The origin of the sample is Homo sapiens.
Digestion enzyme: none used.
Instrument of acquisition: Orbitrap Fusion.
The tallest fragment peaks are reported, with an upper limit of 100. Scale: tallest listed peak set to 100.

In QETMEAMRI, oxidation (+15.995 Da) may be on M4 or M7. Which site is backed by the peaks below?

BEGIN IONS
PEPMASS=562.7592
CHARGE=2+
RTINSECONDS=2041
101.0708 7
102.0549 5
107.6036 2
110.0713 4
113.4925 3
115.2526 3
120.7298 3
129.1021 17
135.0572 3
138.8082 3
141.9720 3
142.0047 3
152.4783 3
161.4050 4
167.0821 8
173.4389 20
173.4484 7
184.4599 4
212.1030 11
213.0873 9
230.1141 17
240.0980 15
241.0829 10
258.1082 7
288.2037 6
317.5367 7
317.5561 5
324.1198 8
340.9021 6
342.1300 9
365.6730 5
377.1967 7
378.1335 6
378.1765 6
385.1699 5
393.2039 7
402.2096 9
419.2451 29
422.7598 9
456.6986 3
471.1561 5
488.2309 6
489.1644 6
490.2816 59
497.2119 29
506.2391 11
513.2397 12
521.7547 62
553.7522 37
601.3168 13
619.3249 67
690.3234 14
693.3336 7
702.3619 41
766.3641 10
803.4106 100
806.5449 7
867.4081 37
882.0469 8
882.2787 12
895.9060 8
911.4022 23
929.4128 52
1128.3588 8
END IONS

The site that agrees with y3 at 419.2451, y4 at 490.2816 and y5 at 619.3249 is M4 and not M7. With the modification at M4, the peptide reads QETM[Oxidation]EAMRI.

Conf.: 0.99
Assigned peaks: a1 at 101.0708, E immonium at 102.0549, a2 at 230.1141, b2-H2O at 240.0980, b2-NH3 at 241.0829, b2 at 258.1082, y2 at 288.2037, b3-NH3 at 342.1300, ETM[Oxidation] internal at 378.1335, y3 at 419.2451, EAMR internal at 488.2309, b4-NH3 at 489.1644, y4 at 490.2816, b8 2+ at 497.2119, parent-H2O 2+ at 553.7522, y5-H2O at 601.3168, y5 at 619.3249, y6-CH4SO at 702.3619, y6 at 766.3641, y7-CH4SO at 803.4106, y7 at 867.4081, b8-CH4SO at 929.4128